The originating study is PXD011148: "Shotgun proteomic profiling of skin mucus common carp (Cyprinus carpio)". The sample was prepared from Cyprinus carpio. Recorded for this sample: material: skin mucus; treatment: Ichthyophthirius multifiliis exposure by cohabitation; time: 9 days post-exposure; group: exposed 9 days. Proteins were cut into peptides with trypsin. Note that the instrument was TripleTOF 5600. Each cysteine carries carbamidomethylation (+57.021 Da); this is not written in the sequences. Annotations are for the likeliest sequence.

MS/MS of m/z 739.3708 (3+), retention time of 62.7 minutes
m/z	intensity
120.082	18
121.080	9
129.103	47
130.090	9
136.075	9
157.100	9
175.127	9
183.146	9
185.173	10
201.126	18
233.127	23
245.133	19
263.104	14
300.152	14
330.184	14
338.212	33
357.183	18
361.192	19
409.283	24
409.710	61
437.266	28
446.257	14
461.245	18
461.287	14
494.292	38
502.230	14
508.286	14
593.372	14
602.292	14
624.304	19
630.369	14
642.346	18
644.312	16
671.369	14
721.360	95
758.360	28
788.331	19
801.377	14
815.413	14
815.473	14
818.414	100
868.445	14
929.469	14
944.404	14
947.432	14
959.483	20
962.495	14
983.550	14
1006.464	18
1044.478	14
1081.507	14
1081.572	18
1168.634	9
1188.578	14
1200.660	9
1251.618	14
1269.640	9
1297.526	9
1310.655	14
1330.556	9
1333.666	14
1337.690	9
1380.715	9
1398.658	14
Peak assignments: 461.245 = y(4); 624.304 = y(5) +Y; 721.360 = y(6) +P; 361.192 = y(6)++; 818.414 = y(7) +P; 409.710 = y(7)++; 338.212 = b(3) +(pyro)-QLI; 494.292 = b(5) +VG; 593.372 = b(6) +V; 1081.572 = b(10); 1269.640 = b(12) +ST; 357.183 = y(3)-NH3; 801.377 = y(7)-NH3; 1251.618 = b(12)-H2O; 136.075 = immonium Y
Matches: {"(pyro)-QLIVGVNKMDSTEPPYSQAR": 0.90}
Elemental formula: C96H154N26O32S
Calculated monoisotopic mass: 2215.0943 Da
Precursor error: -1.7 ppm
Bonds covered: 9 of 19
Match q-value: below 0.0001
Order not shown by the fragments: Q1-I3, V4-G5, N7-D10, S11-T12, S17-R20